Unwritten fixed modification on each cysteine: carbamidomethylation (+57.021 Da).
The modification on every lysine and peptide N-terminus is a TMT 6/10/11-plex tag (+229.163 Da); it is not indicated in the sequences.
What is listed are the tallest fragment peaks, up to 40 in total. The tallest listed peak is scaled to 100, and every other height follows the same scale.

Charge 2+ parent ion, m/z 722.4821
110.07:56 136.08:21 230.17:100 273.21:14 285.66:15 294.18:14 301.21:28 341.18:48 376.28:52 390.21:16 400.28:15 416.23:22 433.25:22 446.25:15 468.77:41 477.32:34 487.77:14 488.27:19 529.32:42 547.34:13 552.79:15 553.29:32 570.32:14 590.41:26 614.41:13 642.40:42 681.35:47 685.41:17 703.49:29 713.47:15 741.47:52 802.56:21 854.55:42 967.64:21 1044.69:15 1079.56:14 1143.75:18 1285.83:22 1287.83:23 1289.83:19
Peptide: AVELVLLTK
Conf.: confident, 99%
Modified residues: only the fixed ones
Chemical formula: C62[13C]8H124N12[15N]2O17
Intensity explained: 53%
Backbone bonds with an ion: 8 of 8
Source protein: Albumin domain-containing protein (LOC101095098, A0ABI7XF01)
Position in protein: 240-248
Taxon: Felis catus
Neutral mass: 1442.950 Da
Order not fixed by the main ion series: none
Fragment annotation:
230.17 → whole tag
273.21 → a_1
301.21 → b_1
376.28 → y_1
400.28 → b_2
477.32 → y_2
529.32 → b_3
590.41 → y_3
614.41 → a_4
642.40 → b_4
703.49 → y_4
713.47 → prec-H2O++
741.47 → b_5
802.56 → y_5
854.55 → b_6
967.64 → b_7
1044.69 → y_7
1143.75 → y_8

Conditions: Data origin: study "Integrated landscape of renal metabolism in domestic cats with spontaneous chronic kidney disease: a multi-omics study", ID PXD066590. Sampled organism(s): Felis catus. The sample: material: kidney medulla. Protein cleavage by trypsin. The instrument used was Orbitrap Fusion Lumos.